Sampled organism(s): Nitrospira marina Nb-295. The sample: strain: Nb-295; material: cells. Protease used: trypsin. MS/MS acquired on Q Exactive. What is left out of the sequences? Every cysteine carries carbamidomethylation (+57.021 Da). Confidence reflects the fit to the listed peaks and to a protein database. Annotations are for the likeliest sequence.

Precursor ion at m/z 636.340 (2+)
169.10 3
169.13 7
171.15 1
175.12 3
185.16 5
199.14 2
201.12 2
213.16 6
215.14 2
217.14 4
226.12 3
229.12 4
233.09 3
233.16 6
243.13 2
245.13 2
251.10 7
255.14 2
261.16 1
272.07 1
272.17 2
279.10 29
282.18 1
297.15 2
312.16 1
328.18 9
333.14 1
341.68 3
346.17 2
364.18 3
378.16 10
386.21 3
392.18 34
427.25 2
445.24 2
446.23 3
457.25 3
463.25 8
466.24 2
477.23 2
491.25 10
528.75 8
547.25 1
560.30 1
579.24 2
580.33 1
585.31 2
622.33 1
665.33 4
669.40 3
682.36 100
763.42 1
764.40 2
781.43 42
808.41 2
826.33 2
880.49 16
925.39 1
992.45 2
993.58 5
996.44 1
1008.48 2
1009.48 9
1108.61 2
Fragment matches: 175.12 y1; 272.17 y2; 386.21 y4; 457.25 y5; 585.31 y6; 682.36 y7; 341.68 y7²⁺; 781.43 y8; 880.49 y9; 993.58 y10; 1108.61 y11; 279.10 b2; 392.18 b3; 491.25 b4; 255.14 y2-NH3; 312.16 y3-NH3; 665.33 y7-NH3; 764.40 y8-NH3; 251.10 a2; 364.18 a3; 463.25 a4; 171.15 int(VV-CO); 185.16 int(LV-CO); 199.14 int(VV); 201.12 int(DL-CO); 213.16 int(LV); 226.12 int(PQ); 229.12 int(DL); 297.15 int(PQA); 328.18 int(DLV); 427.25 int(DLVV)
Candidate peptides: {"YDLVVPQAGGPR": "99%"}
Chemical formula: C57H90N16O17 | Explained intensity: 77% | Observed mass: 1270.665 Da | Order taken from the database: none